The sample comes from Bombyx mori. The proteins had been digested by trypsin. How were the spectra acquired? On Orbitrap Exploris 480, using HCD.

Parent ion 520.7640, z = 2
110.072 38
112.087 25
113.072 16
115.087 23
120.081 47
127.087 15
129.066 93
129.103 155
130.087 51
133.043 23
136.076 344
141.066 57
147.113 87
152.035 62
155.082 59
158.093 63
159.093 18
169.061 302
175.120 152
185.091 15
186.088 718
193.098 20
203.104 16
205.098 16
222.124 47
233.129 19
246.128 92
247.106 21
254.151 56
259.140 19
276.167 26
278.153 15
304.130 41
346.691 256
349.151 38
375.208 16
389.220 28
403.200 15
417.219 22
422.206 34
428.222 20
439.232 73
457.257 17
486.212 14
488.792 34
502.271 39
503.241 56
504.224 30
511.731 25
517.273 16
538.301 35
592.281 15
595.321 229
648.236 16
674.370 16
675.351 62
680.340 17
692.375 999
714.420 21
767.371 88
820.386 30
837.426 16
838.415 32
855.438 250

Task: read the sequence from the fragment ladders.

A precursor at m/z 520.7640 with charge 2+ means a neutral mass of 1039.513 Da.

The y ladder begins at 19.018 (water plus a proton) and is read from the C-terminus:
y1 175.120: +156.102 = R
y2 276.167: +101.047 = T
y3 439.232: +163.065 = Y
y4 538.301: +99.069 = V
y5 595.321: +57.020 = G
y6 692.375: +97.054 = P
y7 855.438: +163.063 = Y
Taking the last y ion from MH+ leaves 185.08 = possibly A + N, or G + Q

b ladder, read from the N-terminal end, beginning with a proton (1.007):
b2 186.088: +185.081 = possibly A + N, or G + Q
b3 349.151: +163.063 = Y

What the steps support is [185.081 Da]YPGVYTR; they leave the rest open.

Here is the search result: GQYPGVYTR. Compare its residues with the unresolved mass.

185.081 Da is GQ, whose residues add up to 185.080.
Calculated mass 1039.509 Da; observed 1039.513 Da.

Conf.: 0.99
Marked peaks: 112.087 is immonium R-NH3 | 127.087 is internal-PG-CO | 136.076 is immonium Y | 155.082 is internal-PG | 158.093 is a2+ | 169.061 is b2-NH3+ | 175.120 is y1+ | 186.088 is b2+ | 254.151 is internal-PGV | 259.140 is y2-NH3+ | 276.167 is y2+ | 346.691 is y6++ | 349.151 is b3+ | 422.206 is y3-NH3+ | 428.222 is y7++ | 439.232 is y3+ | 538.301 is y4+ | 595.321 is y5+ | 674.370 is y6-H2O+ | 675.351 is y6-NH3+ | 692.375 is y6+ | 837.426 is y7-H2O+ | 838.415 is y7-NH3+ | 855.438 is y7+